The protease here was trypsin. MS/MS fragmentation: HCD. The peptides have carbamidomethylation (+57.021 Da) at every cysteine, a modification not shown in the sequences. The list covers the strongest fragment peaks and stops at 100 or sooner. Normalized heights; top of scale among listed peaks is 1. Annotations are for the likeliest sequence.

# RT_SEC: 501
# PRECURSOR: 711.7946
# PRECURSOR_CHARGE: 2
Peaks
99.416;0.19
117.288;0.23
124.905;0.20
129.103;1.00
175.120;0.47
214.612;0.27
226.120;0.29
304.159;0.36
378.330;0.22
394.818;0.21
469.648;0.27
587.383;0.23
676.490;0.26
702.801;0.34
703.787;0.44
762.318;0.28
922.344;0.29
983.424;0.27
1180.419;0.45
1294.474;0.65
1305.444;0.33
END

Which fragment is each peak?
- 175.120: y1+
- 304.159: y2+
- 762.318: y6+
- 922.344: y7+
- 1180.419: y9+
- 1294.474: y10+
- 226.120: b2-NH3+

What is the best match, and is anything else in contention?
KNEECEAEEER
P(correct): 0.99